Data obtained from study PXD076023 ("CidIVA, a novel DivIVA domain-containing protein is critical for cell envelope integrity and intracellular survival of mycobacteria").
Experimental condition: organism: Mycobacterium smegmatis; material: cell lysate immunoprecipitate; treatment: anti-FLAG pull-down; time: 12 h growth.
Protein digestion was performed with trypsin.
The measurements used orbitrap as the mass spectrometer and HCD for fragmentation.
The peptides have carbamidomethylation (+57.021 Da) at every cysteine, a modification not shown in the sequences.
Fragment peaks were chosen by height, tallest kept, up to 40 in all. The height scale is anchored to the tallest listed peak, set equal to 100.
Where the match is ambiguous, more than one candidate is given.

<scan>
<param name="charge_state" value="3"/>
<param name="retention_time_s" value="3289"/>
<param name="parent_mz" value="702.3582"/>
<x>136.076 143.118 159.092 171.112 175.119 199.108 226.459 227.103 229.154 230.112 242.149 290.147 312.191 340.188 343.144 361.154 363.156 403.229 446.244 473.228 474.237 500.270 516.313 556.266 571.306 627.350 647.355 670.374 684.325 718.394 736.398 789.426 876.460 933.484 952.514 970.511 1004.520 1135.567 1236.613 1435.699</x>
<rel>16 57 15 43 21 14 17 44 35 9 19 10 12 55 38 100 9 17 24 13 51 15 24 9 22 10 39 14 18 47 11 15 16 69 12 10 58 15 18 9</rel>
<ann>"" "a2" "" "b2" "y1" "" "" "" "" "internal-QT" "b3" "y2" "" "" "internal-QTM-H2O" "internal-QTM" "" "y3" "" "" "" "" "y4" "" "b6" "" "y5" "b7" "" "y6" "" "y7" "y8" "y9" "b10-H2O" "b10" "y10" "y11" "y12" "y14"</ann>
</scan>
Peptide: AVATDLVAQTMAGSAAMLLDR
Confidence: probable
Formula: C88H153N25O30S2; Calculated monoisotopic mass: 2104.0657 Da; Precursor error: -6.1 ppm; Intensity explained: 65%; Bond coverage: 16 of 20; Residues the ladder does not order: A1-V2, T4-L6, A8-Q9